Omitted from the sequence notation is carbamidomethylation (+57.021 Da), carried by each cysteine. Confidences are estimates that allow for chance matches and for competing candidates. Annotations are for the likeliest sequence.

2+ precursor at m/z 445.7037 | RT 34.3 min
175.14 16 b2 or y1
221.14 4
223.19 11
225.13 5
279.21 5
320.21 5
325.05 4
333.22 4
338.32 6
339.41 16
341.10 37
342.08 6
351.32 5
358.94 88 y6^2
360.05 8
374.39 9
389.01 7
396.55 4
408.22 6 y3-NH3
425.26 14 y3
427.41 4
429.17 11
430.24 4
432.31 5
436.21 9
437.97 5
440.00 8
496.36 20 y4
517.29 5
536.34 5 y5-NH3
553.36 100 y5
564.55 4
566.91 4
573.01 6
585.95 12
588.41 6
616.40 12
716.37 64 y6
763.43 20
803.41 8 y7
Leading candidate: SSYGASYR
Confidence: high, 99%
Mods: none | Chemical formula: C38H55N11O14 | Matched intensity: 56% | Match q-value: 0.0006 | Precursor neutral mass: 889.393 Da | Residues whose order the peaks leave open: S6-R8

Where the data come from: The biological source of the sample is Pogona vitticeps. The protease here was trypsin. Tandem mass spectra were obtained on Orbitrap Fusion Lumos. The fragment scans are low resolution (about ±0.5 m/z).